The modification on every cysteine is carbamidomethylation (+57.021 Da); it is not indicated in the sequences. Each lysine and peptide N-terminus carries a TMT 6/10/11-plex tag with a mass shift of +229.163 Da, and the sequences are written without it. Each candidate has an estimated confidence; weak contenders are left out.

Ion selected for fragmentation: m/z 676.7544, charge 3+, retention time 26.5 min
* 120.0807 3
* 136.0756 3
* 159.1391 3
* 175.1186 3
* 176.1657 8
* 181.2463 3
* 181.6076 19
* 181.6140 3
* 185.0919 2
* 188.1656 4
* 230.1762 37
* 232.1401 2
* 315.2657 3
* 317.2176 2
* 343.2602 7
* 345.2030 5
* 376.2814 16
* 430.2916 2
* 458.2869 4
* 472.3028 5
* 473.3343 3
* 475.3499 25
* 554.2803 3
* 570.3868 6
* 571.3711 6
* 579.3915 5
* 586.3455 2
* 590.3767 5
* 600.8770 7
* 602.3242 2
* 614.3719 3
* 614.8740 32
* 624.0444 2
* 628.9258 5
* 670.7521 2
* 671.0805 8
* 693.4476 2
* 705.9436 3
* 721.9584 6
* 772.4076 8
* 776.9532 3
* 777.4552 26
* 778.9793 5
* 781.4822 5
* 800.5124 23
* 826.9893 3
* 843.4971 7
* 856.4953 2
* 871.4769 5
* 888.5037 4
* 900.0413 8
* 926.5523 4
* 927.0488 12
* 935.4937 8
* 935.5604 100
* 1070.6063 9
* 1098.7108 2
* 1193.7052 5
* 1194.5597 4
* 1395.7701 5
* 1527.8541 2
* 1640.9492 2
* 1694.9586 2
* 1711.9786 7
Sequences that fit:
* LENGEVKPLDVK, secure
Calculated mass: 2027.2235 Da; Mass error: +8.8 ppm; Share of listed intensity explained: 39%; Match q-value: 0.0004; Protein match: Co-chaperonin GroES (groES, P0A6G1); Residues: 49-60; Cleavage: one end was not made by the enzyme; Order not fixed by the main ion series: P8-L9
Annotated peaks:
mz,ion
315.2657,a1
343.2602,b1
376.2814,y1
472.3028,b2
475.3499,y2
570.3868,y6-H2O++
579.3915,y6++
586.3455,b3
590.3767,y3
614.8740,b7++
628.9258,y7++
670.7521,precursor-H2O+++
671.0805,precursor-NH3+++
693.4476,y8++
721.9584,y9++
772.4076,b5
777.4552,b10++
778.9793,y10++
800.5124,y5
826.9893,b11++
843.4971,y11++
871.4769,b6

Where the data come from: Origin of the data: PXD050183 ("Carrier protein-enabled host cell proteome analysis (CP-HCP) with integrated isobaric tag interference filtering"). The sample derives from Escherichia coli. Conditions of this sample: strain: DH5-alpha; material: cell lysate digest; medium: LB broth. The protease here was trypsin. Note that the data were acquired on Orbitrap Fusion with HCD fragmentation.